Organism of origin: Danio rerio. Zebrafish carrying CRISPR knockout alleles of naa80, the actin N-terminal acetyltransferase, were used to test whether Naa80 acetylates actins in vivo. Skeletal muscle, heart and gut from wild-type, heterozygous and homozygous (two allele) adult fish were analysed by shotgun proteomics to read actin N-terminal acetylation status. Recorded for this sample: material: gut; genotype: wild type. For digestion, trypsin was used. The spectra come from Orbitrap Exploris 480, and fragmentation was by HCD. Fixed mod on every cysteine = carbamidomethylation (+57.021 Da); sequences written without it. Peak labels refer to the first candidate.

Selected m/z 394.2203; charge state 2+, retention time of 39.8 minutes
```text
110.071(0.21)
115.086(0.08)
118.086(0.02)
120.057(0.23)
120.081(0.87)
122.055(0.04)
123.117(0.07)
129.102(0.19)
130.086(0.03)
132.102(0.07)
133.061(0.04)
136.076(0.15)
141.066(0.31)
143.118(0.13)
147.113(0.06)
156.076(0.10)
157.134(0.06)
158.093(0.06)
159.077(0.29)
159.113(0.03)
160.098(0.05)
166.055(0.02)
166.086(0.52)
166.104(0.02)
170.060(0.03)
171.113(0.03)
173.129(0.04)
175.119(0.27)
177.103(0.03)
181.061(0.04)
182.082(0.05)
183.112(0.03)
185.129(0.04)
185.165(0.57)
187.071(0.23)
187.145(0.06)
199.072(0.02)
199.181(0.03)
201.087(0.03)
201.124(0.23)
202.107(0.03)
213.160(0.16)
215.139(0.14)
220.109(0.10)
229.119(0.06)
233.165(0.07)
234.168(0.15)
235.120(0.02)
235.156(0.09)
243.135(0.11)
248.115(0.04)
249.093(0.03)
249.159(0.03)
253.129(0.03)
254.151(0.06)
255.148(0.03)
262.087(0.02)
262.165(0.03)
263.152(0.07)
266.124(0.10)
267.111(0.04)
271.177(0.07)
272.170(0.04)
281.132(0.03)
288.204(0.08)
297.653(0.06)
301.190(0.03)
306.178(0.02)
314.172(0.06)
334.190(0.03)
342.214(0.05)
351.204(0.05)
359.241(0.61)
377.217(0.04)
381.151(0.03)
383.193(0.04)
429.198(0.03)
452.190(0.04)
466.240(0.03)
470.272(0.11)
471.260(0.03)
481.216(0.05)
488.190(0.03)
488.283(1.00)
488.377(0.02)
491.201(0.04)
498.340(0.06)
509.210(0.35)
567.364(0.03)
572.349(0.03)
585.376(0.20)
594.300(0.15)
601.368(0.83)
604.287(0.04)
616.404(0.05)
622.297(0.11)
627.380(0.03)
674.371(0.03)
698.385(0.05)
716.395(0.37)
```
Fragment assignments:
- y1-NH3, 158.093
- a2, 159.077
- y1, 175.119
- b2, 187.071
- y2-NH3, 271.177
- y2, 288.204
- y5(2+), 301.190
- LEA internal, 314.172
- y3-NH3, 342.214
- y3, 359.241
- b4, 429.198
- y4-H2O, 470.272
- y4-NH3, 471.260
- y4, 488.283
- y5, 601.368
- y6-H2O, 698.385
- y6, 716.395
Rank 1: ADLEALR - 99%
Chemical formula: C33H58N10O12; Calculated monoisotopic mass: 786.4236 Da; Matched intensity: 35%; Neutral mass: 786.426 Da